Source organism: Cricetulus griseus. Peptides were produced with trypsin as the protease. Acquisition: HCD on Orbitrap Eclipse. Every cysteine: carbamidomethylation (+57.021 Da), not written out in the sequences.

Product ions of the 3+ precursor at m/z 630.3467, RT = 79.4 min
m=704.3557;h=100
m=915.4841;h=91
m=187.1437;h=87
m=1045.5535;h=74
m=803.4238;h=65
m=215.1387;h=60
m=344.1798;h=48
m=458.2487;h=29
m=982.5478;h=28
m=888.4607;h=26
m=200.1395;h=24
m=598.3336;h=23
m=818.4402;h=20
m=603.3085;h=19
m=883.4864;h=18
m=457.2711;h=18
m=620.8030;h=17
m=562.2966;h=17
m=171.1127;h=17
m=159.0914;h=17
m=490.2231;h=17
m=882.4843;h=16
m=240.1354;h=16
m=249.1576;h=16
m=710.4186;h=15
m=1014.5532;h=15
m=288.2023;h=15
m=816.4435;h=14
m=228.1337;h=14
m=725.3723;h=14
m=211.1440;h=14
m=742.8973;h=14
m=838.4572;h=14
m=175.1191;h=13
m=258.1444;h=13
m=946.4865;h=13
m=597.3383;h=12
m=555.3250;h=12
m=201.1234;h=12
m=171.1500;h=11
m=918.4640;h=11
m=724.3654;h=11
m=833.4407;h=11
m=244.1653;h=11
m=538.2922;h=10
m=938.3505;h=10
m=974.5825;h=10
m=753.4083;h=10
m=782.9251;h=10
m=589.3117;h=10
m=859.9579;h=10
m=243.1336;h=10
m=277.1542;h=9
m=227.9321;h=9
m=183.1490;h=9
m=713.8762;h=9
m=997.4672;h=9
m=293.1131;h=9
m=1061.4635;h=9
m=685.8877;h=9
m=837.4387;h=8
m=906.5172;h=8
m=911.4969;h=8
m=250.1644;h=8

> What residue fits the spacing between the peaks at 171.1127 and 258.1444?
A residue mass of 87.0320, that of serine (S), matches the observed gap of 87.0317.

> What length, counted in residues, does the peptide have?
Residues: 17.

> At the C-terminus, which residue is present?
It is arginine (R).

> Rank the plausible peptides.
LGSFNLDKVPNSTEVIR - very likely

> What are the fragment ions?
ion	m/z
b2	171.11
y1	175.12
b3-H2O	240.14
b3	258.14
y2	288.20
y8 2+	458.25
y12 2+	685.89
y13 2+	742.90
y14 2+	816.44
y7	818.44
y15 2+	859.96
y16 2+	888.46
y8	915.48
y9	1014.55

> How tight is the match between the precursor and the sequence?
The calculated m/z comes out at 630.3424, for an error of +6.8 ppm.

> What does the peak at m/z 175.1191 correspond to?
That peak, m/z 175.1191, is y1: the last residue (R), charge 1+.

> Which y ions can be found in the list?
y1, y2, y7, y8, y9, y12, y13, y14, y15 and y16.

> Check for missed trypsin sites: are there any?
Uncut after K8; total 1.